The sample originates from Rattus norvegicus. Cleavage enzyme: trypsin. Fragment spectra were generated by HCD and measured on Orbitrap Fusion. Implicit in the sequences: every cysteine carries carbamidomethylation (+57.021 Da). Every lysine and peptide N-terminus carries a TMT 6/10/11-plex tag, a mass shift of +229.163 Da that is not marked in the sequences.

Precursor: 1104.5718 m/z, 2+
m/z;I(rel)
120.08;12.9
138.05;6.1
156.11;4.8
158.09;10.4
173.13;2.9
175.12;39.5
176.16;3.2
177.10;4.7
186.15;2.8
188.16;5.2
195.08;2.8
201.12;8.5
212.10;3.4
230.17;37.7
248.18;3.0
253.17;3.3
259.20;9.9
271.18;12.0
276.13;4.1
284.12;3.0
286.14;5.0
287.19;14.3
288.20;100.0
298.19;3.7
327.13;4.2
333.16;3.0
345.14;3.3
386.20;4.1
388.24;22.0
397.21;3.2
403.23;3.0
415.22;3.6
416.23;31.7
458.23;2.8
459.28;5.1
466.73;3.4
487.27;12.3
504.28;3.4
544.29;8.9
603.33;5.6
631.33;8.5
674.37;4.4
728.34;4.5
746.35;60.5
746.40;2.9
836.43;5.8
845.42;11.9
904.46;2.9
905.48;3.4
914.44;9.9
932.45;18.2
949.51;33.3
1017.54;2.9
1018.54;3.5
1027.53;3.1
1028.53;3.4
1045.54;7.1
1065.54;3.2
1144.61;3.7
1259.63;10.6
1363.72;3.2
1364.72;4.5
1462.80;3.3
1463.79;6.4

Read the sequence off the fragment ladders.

The precursor ion (m/z 1104.5718, charge 2+) has a neutral mass of 2207.129 Da.

y ions, from the C-terminus, starting at water plus a proton (19.018):
y1 175.12: +156.10 = R
y2 288.20: +113.08 = L/I
y3 403.23: +115.03 = D
y4 504.28: +101.05 = T
y? 836.43: +332.15 = a stretch of undetermined residues
y? 949.51: +113.08 = L/I
y? 1363.72: +414.21 = a stretch of undetermined residues
y? 1462.80: +99.08 = V
Spacing between the final y ion and MH+: 745.34 = a stretch of undetermined residues

b ladder from the N-terminus, baseline proton = 1.007:
b1 287.19: +286.18 = G with the terminal +229.16
b2 416.23: +129.04 = E
b3 487.27: +71.04 = A
b4 544.29: +57.02 = G
b5 631.33: +87.04 = S
b6 746.35: +115.02 = D
b7 845.42: +99.07 = V
b8 932.45: +87.03 = S
b9 1045.54: +113.09 = L/I
b10 1144.61: +99.07 = V
b11 1259.63: +115.02 = D

From these steps alone: GEAGSDVSLVDL<332.15>TDLR. Each L may be isoleucine.

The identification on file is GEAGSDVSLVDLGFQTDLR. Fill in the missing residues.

332.15 = GFQ (calculated 332.148)
Calculated mass 2207.127 Da; observed 2207.129 Da.

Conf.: 99%
Identified fragments:
175.12,y(1)
288.20,y(2)
403.23,y(3)
504.28,y(4)
836.43,y(7)
949.51,y(8)
1363.72,y(12)
1462.80,y(13)
287.19,b(1)
416.23,b(2)
487.27,b(3)
544.29,b(4)
631.33,b(5)
746.35,b(6)
845.42,b(7)
932.45,b(8)
1045.54,b(9)
1144.61,b(10)
1259.63,b(11)
158.09,y(1)-NH3
271.18,y(2)-NH3
386.20,y(3)-NH3
728.34,b(6)-H2O
914.44,b(8)-H2O
1027.53,b(9)-H2O
259.20,a(1)
388.24,a(2)
459.28,a(3)
603.33,a(5)
904.46,a(8)
1017.54,a(9)
173.13,int. SL-CO
201.12,int. SL
276.13,int. FQ
286.14,int. DLG
327.13,int. QTD-H2O
333.16,int. GFQ
345.14,int. QTD
415.22,int. DVSL
458.23,int. QTDL
120.08,imm F
230.17,cleaved tag
1018.54,a(9) isotope
1028.53,b(9)-H2O isotope
1364.72,y(12) isotope